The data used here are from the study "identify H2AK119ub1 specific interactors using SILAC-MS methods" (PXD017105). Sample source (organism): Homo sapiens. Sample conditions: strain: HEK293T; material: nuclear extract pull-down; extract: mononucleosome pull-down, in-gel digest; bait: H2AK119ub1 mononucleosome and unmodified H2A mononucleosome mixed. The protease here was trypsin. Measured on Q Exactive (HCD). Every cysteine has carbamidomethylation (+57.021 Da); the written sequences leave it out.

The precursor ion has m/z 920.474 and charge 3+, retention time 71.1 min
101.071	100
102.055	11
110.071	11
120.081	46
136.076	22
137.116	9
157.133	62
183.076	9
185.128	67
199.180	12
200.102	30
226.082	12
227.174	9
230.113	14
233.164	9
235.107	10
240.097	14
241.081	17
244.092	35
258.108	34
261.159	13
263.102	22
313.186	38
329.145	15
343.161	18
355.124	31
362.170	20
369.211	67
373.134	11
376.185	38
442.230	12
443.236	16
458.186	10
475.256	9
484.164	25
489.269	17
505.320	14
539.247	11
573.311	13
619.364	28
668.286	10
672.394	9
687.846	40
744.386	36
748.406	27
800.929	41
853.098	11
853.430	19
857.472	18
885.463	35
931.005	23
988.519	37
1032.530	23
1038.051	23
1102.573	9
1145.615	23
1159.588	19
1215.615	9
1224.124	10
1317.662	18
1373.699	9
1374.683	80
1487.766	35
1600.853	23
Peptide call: LAQENEVDFILLGGDLFHENK[Label:13C(6)15N(2)]PSR[Label:13C(6)15N(4)] [very high]
Mods: a heavy SILAC label on K21 and a heavy SILAC label on R24
Formula: C110[13C]12H189N27[15N]6O39
Calculated mass: 2758.4045 Da
Matched intensity: 91%
Bond coverage: 19 of 23
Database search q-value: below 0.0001
Precursor neutral mass: 2758.400 Da
Stretches of unproven order: L1-A2, G14-D15, P22-R24
Assignments:
- 101.071: immonium Q
- 102.055: immonium E
- 110.071: immonium H
- 120.081: immonium F
- 157.133: a2
- 185.128: b2
- 199.180: int(IL-CO)
- 200.102: int(AQ)
- 226.082: int(EN-H2O)
- 227.174: int(IL)
- 230.113: int(QE-CO)
- 233.164: int(FI-CO)
- 235.107: int(DF-CO)
- 240.097: int(QE-H2O)
- 244.092: int(EN)
- 258.108: int(QE)
- 261.159: int(FI)
- 263.102: int(DF)
- 313.186: b3
- 329.145: int(AQE)
- 343.161: int(NEV)
- 355.124: int(ENE-H2O)
- 362.170: int(VDF)
- 369.211: y3
- 373.134: int(ENE)
- 376.185: int(DFI)
- 442.230: b4
- 443.236: y7 2+
- 458.186: int(NEVD)
- 475.256: int(VDFI)
- 489.269: int(DFIL)
- 505.320: y4
- 539.247: b5-NH3
- 573.311: y9 2+
- 619.364: y5
- 668.286: b6-NH3
- 687.846: y12 2+
- 744.386: y13 2+
- 748.406: y6
- 800.929: y14 2+
- 857.472: y15 2+
- 885.463: y7
- 931.005: y16 2+
- 988.519: y17 2+
- 1032.530: y8
- 1038.051: y18 2+
- 1102.573: y19 2+
- 1145.615: y9
- 1159.588: y20 2+
- 1224.124: y21 2+
- 1317.662: y11
- 1374.683: y12
- 1487.766: y13
- 1600.853: y14